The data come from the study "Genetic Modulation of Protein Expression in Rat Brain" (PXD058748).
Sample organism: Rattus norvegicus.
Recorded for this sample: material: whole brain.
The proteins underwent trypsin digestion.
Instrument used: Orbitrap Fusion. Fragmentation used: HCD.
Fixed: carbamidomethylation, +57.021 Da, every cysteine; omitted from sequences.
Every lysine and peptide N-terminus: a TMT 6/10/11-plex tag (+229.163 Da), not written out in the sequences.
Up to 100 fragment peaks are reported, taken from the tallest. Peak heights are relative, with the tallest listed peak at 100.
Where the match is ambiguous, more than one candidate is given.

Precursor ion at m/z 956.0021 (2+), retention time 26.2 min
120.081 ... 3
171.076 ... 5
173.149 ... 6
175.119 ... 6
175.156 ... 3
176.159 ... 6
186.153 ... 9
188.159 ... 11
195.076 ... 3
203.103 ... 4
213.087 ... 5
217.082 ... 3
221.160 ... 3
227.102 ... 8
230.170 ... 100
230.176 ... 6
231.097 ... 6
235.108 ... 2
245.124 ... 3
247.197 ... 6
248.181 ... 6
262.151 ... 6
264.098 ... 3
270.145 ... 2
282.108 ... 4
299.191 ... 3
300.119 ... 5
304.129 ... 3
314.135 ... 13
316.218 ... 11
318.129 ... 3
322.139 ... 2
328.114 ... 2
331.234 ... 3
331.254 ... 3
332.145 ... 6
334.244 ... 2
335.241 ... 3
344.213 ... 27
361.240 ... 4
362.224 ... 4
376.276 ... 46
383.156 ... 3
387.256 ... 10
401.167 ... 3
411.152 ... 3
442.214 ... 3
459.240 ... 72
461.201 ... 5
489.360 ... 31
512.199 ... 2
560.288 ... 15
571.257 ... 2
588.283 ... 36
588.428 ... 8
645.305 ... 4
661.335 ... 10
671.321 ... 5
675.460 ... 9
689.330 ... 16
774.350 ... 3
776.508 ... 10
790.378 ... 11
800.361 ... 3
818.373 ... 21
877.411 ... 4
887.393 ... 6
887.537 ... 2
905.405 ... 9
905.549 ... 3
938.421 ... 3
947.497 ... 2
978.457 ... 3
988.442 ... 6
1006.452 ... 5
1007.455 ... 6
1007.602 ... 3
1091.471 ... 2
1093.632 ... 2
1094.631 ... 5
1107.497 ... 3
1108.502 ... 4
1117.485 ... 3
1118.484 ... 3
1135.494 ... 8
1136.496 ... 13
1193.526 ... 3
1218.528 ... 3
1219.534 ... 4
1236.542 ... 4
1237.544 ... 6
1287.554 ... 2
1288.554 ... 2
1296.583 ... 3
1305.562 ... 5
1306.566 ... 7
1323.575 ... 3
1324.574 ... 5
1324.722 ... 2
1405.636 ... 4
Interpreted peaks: y1 (376.276), y2 (489.360), y3 (588.428), y4 (675.460), y5 (776.508), y6 (905.549), y8 (1093.632), b1 (344.213), b2 (459.240), b3 (588.283), b4 (689.330), b5 (818.373), b6 (905.405), b7 (1006.452), b8 (1135.494), b9 (1236.542), b10 (1323.575), y6-H2O (887.537), b2-NH3 (442.214), b3-NH3 (571.257), b4-H2O (671.321), b5-H2O (800.361), b6-H2O (887.393), b7-H2O (988.442), b8-H2O (1117.485), b9-H2O (1218.528), b10-H2O (1305.562), a1 (316.218), a3 (560.288), a4 (661.335), a5 (790.378), a6 (877.411), a7 (978.457), a8 (1107.497), prec-NH3++ (947.497), internal ET-CO (203.103), internal ET-H2O (213.087), internal ES (217.082), internal ET (231.097), internal TES-H2O (300.119), internal TET-H2O (314.135), internal TES (318.129), internal TET (332.145), tag ion (230.170), b7 isotope (1007.455), a8 isotope (1108.502), b8-H2O isotope (1118.484), b9-H2O isotope (1219.534), b9 isotope (1237.544), b10-H2O isotope (1306.566), b10 isotope (1324.574)
Matches:
1. NDETESTETSVLK (99%)
Error: +0.5 ppm | Share of listed intensity explained: 74% | Bond coverage: 12 of 12 | Precursor neutral mass: 1909.990 Da | Stretches of unproven order: none